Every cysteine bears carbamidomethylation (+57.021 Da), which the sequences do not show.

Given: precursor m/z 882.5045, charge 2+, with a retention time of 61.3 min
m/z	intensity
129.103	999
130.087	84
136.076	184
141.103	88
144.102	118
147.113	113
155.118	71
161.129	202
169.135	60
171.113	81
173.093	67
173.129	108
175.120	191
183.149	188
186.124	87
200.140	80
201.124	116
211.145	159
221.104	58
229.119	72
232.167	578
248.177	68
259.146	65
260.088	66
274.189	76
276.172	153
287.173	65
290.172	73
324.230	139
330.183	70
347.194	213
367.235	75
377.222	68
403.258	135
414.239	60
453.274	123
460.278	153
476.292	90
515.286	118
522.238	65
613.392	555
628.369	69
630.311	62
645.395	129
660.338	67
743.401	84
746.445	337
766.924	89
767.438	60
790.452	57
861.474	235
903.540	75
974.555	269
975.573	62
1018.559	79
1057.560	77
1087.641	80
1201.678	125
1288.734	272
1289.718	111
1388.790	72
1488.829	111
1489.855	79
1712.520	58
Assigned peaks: none made
Top candidate: not identified
Neutral mass: 1762.994 Da

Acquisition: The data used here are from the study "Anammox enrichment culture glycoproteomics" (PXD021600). Organisms in this study: Candidatus Kuenenia stuttgartensis and Candidatus Brocadia sapporoensis. Experimental condition: material: enrichment culture biomass. Protease for the digest: trypsin. Spectra from Q Exactive, fragmentation method HCD.